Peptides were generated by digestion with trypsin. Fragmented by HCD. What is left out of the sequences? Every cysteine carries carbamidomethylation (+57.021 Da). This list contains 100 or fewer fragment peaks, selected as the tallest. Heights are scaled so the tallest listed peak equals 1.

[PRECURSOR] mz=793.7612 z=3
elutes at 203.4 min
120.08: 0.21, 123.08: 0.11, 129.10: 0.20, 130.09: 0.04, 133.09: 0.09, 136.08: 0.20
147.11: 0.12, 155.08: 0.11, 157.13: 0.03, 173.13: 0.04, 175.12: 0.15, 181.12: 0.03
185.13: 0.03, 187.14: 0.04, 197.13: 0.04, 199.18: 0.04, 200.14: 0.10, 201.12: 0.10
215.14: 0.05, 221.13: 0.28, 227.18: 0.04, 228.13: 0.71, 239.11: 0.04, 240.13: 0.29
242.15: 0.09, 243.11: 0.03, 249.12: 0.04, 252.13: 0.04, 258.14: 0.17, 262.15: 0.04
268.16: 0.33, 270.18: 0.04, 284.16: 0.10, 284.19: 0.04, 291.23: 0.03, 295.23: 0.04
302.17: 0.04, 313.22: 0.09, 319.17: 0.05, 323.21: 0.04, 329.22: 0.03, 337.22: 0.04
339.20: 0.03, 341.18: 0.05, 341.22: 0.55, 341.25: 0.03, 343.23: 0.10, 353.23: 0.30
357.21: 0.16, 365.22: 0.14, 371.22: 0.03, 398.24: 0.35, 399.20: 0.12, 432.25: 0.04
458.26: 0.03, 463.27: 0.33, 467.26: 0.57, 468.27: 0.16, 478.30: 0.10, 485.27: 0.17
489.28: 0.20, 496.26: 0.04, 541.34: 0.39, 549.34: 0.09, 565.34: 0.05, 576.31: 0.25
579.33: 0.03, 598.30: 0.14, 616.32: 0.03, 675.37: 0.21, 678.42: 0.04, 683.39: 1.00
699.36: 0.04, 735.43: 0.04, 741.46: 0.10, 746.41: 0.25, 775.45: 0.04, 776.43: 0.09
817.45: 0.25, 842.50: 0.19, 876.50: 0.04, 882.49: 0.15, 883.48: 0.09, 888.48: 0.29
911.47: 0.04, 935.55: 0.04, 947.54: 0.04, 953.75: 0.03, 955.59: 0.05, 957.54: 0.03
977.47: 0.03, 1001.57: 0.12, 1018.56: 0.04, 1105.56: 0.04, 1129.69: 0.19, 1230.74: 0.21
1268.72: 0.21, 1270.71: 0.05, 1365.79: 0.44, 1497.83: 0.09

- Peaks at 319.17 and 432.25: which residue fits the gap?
  The spacing of 113.08 matches leucine or isoleucine (L/I), whose residue mass is 113.08.

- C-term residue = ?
  Arginine, i.e. R.

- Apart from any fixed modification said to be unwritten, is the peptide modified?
  Yes, it bears carbamylation on the N-terminus.

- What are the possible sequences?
  [+43.0058]-ALLGSMPGLMPPGLLAAAVSGLGSR, 0.99

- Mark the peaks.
  155.08: internal-PG | 157.13: internal-LA-CO | 175.12: y1 | 185.13: internal-LA | 199.18: internal-LL-CO | 200.14: a2 | 227.18: internal-LL | 228.13: b2 | 240.13: internal-LGS-H2O | 242.15: internal-AAV | 252.13: internal-PPG | 258.14: internal-LGS | 262.15: y2 | 268.16: internal-PGL | 284.19: internal-LLG | 313.22: a3 | 319.17: y3 | 323.21: b3-H2O | 341.22: b3 | 357.21: internal-VSGL | 365.22: internal-PPGL | 398.24: b4 | 399.20: internal-MPGL | 432.25: y4 | 467.26: b5-H2O | 478.30: internal-PPGLL | 485.27: b5 | 489.28: y5 | 496.26: internal-PGLMP | 549.34: internal-PPGLLA | 576.31: y6 | 598.30: b6-H2O | 616.32: b6 | 675.37: y7 | 683.39: y15(2+) | 746.41: y8 | 817.45: y9 | 882.49: y19(2+) | 888.48: y10 | 1001.57: y11 | 1268.72: y14 | 1365.79: y15

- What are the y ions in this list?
  y1, y2, y3, y4, y5, y6, y7, y8, y9, y10, y11, y14, y15 and y19.

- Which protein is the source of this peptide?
  Interferon regulatory factor 2-binding protein 1 (IRF2BP1, Q8IU81), residues 153 to 177.